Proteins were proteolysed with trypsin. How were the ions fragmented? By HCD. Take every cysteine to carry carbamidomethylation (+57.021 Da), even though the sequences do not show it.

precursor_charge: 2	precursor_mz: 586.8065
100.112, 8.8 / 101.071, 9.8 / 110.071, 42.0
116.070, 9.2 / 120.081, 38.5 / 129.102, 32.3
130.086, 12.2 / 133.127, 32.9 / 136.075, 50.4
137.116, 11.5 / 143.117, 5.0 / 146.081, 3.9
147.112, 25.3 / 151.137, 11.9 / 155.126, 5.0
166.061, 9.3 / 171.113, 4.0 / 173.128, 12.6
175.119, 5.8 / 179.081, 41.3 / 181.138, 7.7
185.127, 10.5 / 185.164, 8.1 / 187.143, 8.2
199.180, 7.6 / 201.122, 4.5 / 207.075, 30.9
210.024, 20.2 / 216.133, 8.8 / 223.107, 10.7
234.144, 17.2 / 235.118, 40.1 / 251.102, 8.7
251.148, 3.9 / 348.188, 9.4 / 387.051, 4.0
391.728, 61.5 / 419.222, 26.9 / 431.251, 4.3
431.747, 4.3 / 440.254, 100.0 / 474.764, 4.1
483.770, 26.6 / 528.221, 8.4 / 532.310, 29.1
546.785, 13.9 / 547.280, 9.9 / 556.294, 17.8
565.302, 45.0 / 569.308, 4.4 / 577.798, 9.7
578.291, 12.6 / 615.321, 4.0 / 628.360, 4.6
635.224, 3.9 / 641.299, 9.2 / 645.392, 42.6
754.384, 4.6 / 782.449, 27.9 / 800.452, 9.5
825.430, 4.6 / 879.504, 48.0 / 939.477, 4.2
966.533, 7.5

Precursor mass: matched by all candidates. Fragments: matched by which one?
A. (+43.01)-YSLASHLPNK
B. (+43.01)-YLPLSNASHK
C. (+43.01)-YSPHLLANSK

Option C: (+43.01)-YSPHLLANSK. b and y ions matched to peaks: 6 for A, 5 for B and 18 for C.

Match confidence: firm, 99%
Assigned peaks:
147.112 y1+
234.144 y2+
348.188 y3+
419.222 y4+
532.310 y5+
645.392 y6+
782.449 y7+
391.728 y7++
879.504 y8+
440.254 y8++
966.533 y9+
483.770 y9++
207.075 b1+
528.221 b4+
641.299 b5+
754.384 b6+
825.430 b7+
939.477 b8+
129.102 y1-H2O+
130.086 y1-NH3+
216.133 y2-H2O+
628.360 y6-NH3+
431.251 y8-H2O++
431.747 y8-NH3++
474.764 y9-H2O++
179.081 a1+
577.798 prec-H2O++
578.291 prec-NH3++
185.127 internal LA
235.118 internal PH
251.148 internal HL
110.071 H immonium
136.075 Y immonium